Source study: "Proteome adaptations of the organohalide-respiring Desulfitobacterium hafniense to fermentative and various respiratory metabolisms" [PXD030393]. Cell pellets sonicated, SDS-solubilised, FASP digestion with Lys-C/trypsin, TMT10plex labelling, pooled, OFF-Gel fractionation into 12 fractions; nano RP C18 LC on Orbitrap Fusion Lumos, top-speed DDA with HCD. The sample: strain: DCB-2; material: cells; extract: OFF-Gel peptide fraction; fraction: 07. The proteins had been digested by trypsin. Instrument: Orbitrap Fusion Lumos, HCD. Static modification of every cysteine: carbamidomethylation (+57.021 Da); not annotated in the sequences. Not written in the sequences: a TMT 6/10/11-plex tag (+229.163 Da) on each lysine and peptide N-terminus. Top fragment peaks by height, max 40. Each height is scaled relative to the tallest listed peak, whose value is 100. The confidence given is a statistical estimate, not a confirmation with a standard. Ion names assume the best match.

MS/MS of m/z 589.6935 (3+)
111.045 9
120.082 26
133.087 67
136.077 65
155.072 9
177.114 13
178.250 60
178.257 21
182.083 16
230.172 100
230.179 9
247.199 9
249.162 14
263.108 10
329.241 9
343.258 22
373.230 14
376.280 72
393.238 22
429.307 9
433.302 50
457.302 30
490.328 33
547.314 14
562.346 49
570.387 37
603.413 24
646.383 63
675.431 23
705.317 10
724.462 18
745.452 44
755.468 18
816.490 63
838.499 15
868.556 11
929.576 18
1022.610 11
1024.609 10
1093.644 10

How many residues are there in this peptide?
The peptide is 12 residues long.

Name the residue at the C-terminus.
K (lysine).

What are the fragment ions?
376.280 [y1]; 433.302 [y2]; 562.346 [y3]; 675.431 [y4]; 838.499 [y5]; 1022.610 [y7]; 393.238 [b1]; 547.314 [b3]; 646.383 [b4]; 745.452 [b5]; 816.490 [b6]; 929.576 [b7]; 136.077 [immonium Y]; 230.172 [tag ion]

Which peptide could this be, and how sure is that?
* YPGVVAIYLEGK [confident, 99%]

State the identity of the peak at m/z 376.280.
It is y1 at m/z 376.280: the last residue (K), charge 1+.

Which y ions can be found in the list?
y1, y2, y3, y4, y5 and y7.

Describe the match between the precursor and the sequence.
Theoretical m/z = 589.6867, thus error = +11.5 ppm.